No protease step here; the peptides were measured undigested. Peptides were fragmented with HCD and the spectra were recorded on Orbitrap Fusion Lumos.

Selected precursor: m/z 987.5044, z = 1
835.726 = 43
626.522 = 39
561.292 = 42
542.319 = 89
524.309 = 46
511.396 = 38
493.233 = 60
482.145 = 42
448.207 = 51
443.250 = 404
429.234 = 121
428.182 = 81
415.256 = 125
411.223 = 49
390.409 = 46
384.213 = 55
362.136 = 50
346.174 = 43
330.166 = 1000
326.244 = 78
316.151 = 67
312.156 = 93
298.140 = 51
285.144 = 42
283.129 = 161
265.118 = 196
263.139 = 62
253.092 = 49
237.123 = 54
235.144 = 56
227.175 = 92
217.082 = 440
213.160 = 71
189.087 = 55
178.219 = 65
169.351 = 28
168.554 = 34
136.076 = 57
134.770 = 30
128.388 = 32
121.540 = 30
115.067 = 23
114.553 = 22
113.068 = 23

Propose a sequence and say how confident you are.
SELIVYTY (confident, 99%)

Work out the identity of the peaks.
y2 = 283.13; b2 = 217.08; b3 = 330.17; b4 = 443.25; b5 = 542.32; y2-H2O = 265.12; y3-H2O = 428.18; b5-H2O = 524.31; a2 = 189.09; a4 = 415.26; internal IV = 213.16; internal LI = 227.18; internal VY-CO = 235.14; internal VY = 263.14; internal LIV = 326.24; Imm-Y = 136.08

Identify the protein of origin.
Protein disulfide-isomerase TMX3 (TMX3, Q96JJ7), residues 172 to 179.

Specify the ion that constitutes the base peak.
The peak at m/z 330.166 belongs to b3, i.e. the first 3 residues (SEL), charge 1+.

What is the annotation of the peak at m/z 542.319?
The ion observed at m/z 542.319 is b5. It represents the first 5 residues (SELIV), charge 1+.